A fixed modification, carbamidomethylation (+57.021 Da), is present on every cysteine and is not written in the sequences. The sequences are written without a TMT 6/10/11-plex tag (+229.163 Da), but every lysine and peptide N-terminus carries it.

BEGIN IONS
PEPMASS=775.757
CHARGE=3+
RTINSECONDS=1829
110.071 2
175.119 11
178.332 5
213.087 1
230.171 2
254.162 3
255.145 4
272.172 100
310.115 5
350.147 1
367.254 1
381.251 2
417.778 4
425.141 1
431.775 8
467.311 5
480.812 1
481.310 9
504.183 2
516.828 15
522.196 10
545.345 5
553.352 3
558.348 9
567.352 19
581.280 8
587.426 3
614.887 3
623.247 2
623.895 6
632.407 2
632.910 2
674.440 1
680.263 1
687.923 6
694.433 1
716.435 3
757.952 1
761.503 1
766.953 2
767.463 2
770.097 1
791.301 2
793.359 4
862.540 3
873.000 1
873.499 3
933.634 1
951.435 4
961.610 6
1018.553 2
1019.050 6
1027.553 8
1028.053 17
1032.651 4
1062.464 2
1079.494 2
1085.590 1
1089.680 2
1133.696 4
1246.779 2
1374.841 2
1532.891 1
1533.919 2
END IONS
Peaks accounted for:
175.119 y1 +R
272.172 y2 +P
581.280 y5 +HGD
793.359 y7 +PD
951.435 y9 +GT
1079.494 y10 +Q
587.426 b1 +K
381.251 b3 2+ +SS
862.540 b4 +T
431.775 b4 2+
961.610 b5 +V
481.310 b5 2+
1032.651 b6 +A
516.828 b6 2+
1133.696 b7 +T
567.352 b7 2+
1246.779 b8 +L
623.895 b8 2+
1374.841 b9 +Q
687.923 b9 2+
716.435 b10 2+ +G
766.953 b11 2+ +T
873.000 b13 2+ +PD
1027.553 b16 2+ +HGD
254.162 y2-H2O
255.145 y2-NH3
1062.464 y10-NH3
558.348 b7-H2O 2+
614.887 b8-H2O 2+
757.952 b11-H2O 2+
1018.553 b16-H2O 2+
213.087 int PD
310.115 int DHG
350.147 int PDH
425.141 int DHGD
522.196 int PDHGD
110.071 immonium H
230.171 tag ion
1028.053 b16 2+ 13C
Candidate: KSSTVATLQGTPDHGDPR - 99%
Intensity explained: 83%
Bonds covered: 13 of 17
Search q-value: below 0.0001
Protein: Mitotic interactor and substrate of PLK1 (MISP, Q8IVT2)
Location: 154-171
Taxon: Homo sapiens
Order not fixed by the main ion series: P12-D13, H14-D16

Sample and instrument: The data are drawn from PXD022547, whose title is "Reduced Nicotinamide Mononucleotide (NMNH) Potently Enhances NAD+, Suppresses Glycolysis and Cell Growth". The origin of the sample is Homo sapiens. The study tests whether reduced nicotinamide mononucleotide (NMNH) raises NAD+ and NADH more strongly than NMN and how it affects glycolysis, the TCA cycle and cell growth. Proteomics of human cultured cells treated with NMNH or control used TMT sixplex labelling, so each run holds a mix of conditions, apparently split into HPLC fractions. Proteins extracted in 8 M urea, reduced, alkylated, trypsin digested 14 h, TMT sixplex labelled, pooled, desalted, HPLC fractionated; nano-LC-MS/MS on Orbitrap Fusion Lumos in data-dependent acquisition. Sample conditions: material: cultured cells. For digestion, trypsin was used. Run on Orbitrap Fusion Lumos, fragmented with HCD.